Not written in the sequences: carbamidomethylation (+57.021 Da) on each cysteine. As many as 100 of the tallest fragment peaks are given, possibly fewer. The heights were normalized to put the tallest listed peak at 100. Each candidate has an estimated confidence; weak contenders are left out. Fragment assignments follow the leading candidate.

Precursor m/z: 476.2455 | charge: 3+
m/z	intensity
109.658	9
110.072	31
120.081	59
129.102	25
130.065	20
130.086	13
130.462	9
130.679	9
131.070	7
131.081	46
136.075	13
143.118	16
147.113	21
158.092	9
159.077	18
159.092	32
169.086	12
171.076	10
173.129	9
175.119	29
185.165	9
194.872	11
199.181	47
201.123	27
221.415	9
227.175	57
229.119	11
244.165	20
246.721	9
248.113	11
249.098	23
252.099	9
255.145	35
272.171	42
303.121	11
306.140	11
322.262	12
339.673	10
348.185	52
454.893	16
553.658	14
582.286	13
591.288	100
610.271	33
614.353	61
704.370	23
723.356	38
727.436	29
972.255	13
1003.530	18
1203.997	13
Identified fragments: 175.119 [y1]; 272.171 [y2]; 591.288 [y5]; 704.370 [y6]; 1003.530 [y8]; 159.077 [b2]; 610.271 [b5]; 723.356 [b6]; 158.092 [y1-NH3]; 255.145 [y2-NH3]; 131.081 [a2]; 199.181 [int(LL-CO)]; 201.123 [int(LD-CO)]; 227.175 [int(LL)]; 229.119 [int(LD)]; 110.072 [Imm-H]; 120.081 [Imm-F]; 159.092 [Imm-W]
Putative IDs:
#1 SAQHWLLDGFPR (confidence 0.99)
PTMs: none | Elemental formula: C66H95N19O17 | Intensity explained: 55% | Bond coverage: 7 of 11 | Protein match: Adenylate kinase 4, mitochondrial (Ak4, Q9WUR9) | Position in protein: 81-92 | Organism: Mus musculus | Measured neutral mass: 1425.715 Da

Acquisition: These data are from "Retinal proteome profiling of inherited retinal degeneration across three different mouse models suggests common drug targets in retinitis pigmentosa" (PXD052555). Origin (species): Mus musculus. Recorded for this sample: material: retina; genotype: wild type; health: healthy; time: postnatal day 38; setting: dark rearing to postnatal day 28, then cyclic light rearing for 9 days; sex: female. The proteins had been digested by trypsin. Instrument: Q Exactive; fragmentation: HCD.